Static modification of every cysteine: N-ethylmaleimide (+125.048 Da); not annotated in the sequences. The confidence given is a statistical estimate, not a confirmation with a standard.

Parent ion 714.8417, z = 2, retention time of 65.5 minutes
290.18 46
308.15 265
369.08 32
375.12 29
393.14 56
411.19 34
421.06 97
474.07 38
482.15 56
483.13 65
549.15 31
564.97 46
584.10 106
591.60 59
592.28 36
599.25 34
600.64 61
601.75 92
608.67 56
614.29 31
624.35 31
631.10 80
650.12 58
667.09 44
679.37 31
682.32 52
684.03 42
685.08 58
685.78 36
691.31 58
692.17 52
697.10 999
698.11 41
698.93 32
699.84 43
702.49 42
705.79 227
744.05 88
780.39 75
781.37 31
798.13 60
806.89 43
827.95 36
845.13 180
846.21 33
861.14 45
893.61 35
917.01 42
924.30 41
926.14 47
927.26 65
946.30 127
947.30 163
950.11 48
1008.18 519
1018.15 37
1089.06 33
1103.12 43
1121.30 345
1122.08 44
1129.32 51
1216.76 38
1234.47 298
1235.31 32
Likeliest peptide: GHLLYTLCCR, 0.50 / GHLIYTLCCR, 0.50
Observed mass: 1427.669 Da
Assignments, taking the likeliest candidate: 308.15 -> b3; 393.14 -> a4; 421.06 -> b4; 584.10 -> b5; 631.10 -> y3; 667.09 -> b6-H2O; 685.08 -> b6; 705.79 -> prec-H2O^2; 744.05 -> y4; 780.39 -> b7-H2O; 781.37 -> b7-H2O M+1; 798.13 -> b7; 845.13 -> y5; 846.21 -> y5 M+1; 1008.18 -> y6; 1121.30 -> y7; 1234.47 -> y8; 1235.31 -> y8 M+1

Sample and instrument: The peptides result from digestion with trypsin. How were the spectra acquired? On Orbitrap Fusion Lumos, using CID. Expect fragment mass errors of up to 0.5 m/z.